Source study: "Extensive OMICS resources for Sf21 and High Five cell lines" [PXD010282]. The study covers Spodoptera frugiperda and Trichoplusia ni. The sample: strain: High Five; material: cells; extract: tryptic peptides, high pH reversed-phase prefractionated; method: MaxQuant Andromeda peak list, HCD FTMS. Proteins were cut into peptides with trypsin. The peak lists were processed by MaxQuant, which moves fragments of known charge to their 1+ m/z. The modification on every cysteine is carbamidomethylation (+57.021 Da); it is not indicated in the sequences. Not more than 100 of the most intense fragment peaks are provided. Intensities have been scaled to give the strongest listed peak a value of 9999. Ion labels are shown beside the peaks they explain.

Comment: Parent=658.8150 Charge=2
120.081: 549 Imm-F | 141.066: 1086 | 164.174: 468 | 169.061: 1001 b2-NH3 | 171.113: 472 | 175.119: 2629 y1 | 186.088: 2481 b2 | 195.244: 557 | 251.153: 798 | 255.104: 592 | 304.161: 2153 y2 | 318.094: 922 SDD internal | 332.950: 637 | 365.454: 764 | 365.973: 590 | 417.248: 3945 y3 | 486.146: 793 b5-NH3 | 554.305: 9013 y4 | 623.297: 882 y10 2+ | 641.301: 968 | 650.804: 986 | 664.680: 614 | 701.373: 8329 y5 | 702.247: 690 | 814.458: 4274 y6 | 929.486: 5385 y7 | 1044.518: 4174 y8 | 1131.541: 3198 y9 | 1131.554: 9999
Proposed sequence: ANSDDLFHLER (confident, 99%)
Elemental formula: C56H85N17O20; Matched intensity: 72%; Backbone bonds with an ion: 10 of 10; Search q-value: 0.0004; Taxon: Trichoplusia ni; Precursor neutral mass: 1315.615 Da; Order taken from the database: none